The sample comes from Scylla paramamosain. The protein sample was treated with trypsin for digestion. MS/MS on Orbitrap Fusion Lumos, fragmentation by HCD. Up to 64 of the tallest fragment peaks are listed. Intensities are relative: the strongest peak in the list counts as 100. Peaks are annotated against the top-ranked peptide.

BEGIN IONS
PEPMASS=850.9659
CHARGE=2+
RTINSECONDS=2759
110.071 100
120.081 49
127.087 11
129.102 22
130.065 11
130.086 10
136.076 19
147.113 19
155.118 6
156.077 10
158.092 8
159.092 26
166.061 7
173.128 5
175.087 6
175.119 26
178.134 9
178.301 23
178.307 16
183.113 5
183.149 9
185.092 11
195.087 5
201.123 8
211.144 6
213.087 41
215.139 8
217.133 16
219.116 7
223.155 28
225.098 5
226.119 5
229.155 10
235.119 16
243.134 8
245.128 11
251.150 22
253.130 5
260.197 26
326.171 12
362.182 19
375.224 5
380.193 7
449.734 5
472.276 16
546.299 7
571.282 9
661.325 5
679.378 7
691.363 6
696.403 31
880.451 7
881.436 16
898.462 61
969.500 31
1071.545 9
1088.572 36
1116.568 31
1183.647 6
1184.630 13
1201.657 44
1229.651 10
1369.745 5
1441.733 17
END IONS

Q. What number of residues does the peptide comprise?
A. The peptide is 15 residues long.

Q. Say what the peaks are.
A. y1 at 147.113, y2 at 260.197, y3 at 375.224, y4 at 472.276, b6 at 696.403, b8 at 898.462, b8++ at 449.734, b9 at 969.500, b10 at 1116.568, b11 at 1229.651, b13 at 1441.733, y1-H2O at 129.102, y1-NH3 at 130.086, b6-NH3 at 679.378, b8-H2O at 880.451, b8-NH3 at 881.436, a10 at 1088.572, a11 at 1201.657, internal LPD at 326.171, immonium F at 120.081

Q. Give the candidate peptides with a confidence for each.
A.
  RPITLDSDAFLPDIK, almost certain

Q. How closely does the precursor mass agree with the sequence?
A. The calculated m/z comes out at 850.9645, for an error of +1.6 ppm.